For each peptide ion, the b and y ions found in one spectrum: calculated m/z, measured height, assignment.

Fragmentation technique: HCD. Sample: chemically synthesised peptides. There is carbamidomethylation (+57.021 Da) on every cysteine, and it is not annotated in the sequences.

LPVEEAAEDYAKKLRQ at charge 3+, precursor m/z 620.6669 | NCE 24
147.076	45	y1
211.144	383	b2
303.178	30	y2
310.213	155	b3
336.729	42	y5(2+)
372.248	35	y6(2+)
416.262	61	y3
439.255	108	b4
453.780	321	y7(2+)
511.293	94	y8(2+)
544.357	109	y4
568.298	75	b5
575.814	51	y9(2+)
611.333	227	y10(2+)
639.335	46	b6
646.852	293	y11(2+)
672.452	52	y5
710.372	30	b7
711.373	447	y12(2+)
722.870	29	b13(2+)
743.489	31	y6
775.894	936	y13(2+)
779.412	17	b14(2+)
825.428	999	y14(2+)
839.415	26	b8
857.462	14	b15(2+)
873.955	416	y15(2+)
906.552	20	y7
954.441	95	b9
1188.542	16	b11

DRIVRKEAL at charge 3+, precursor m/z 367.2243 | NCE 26
132.102	530	y1
203.139	85	y2
272.135	42	b2
308.692	4	y5(2+)
320.698	60	b5(2+)
358.227	25	y6(2+)
384.746	268	b6(2+)
414.769	49	y7(2+)
449.267	902	b7(2+)
460.277	10	y4
484.785	999	b8(2+)
616.378	7	y5
640.389	7	b5
715.446	11	y6

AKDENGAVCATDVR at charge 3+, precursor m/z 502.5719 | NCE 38
175.119	155	y1
200.139	29	b2
245.635	4	y4(2+)
274.187	999	y2
279.630	5	b5(2+)
308.140	13	b6(2+)
315.166	37	b3
343.659	17	b7(2+)
361.169	16	y6(2+)
389.214	76	y3
444.209	21	b4
490.262	173	y4
558.252	18	b5
561.299	292	y5
615.273	97	b6
686.310	127	b7
721.330	427	y6
785.379	39	b8
820.398	74	y7

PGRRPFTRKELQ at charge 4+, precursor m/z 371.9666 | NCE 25
147.076	210	y1
234.146	89	b4(2+)
260.160	14	y2
311.183	4	b3
323.523	19	b8(3+)
356.206	298	b6(2+)
366.221	109	b9(3+)
392.228	6	y9(3+)
409.235	762	b10(3+)
444.262	5	y10(3+)
446.930	999	b11(3+)
463.269	8	y11(3+)
467.284	6	b4
484.780	16	b8(2+)
509.788	47	y8(2+)
613.349	22	b10(2+)

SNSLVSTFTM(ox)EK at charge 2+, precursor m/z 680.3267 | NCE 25
147.113	16	y1
202.082	220	b2
276.155	14	y2
289.114	231	b3
402.198	208	b4
423.191	36	y3
479.731	14	y8(2+)
501.267	152	b5
524.238	84	y4
536.273	9	y9(2+)
579.789	22	y10(2+)
588.299	20	b6
636.811	3	y11(2+)
671.307	239	y5
689.346	9	b7
772.355	175	y6
836.415	4	b8
859.387	999	y7
937.463	3	b9
958.455	636	y8
1071.539	129	y9
1158.571	157	y10